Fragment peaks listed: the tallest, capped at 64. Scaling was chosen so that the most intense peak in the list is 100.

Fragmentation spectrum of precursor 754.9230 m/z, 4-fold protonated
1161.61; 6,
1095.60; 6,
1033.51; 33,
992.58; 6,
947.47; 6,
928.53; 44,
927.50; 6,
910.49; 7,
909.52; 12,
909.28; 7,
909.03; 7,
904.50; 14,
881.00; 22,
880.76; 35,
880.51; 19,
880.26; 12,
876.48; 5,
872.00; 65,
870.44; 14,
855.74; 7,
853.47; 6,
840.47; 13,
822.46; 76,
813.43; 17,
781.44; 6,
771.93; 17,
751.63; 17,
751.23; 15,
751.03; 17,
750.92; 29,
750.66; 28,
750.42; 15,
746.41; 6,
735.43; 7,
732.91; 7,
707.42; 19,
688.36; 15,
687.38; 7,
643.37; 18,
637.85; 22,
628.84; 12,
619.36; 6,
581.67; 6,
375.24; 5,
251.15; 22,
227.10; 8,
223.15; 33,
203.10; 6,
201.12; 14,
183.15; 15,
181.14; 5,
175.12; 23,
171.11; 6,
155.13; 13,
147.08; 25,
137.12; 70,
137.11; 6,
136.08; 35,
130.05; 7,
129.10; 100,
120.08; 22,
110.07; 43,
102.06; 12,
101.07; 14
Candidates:
* RIVQNSN(deam)GYKIVTEKSTVPVRAAESIR [medium, 75%]
* RIVQN(deam)SNGYKIVTEKSTVPVRAAESIR [very low, 10%]
* RIVQ(deam)NSNGYKIVTEKSTVPVRAAESIR [very low, 5%]
Same sequence; the site is what is uncertain.
Protein's organism: Homo sapiens
Interpreted peaks (best match): 101.07 is immonium Q, 102.06 is immonium E, 136.08 is immonium Y, 175.12 is y1, 201.12 is int(VT), 375.24 is y3, 581.67 is y16^3, 619.36 is y17^3, 628.84 is b11-18^2, 637.85 is b11^2, 643.37 is y12^2, 687.38 is b12^2, 707.42 is y13^2, 750.42 is parent-18^4, 750.66 is parent-17^4, 750.92 is parent-17^4 M+1, 771.93 is y14^2, 813.43 is b7, 822.46 is y15^2, 870.44 is b8, 872.00 is y16^2, 910.49 is b25^3, 928.53 is y17^2, 992.58 is y18^2, 1033.51 is b9, 1161.61 is b10

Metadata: Source species: Homo sapiens. The enzyme used for digestion was trypsin. Note that fragmentation was by HCD.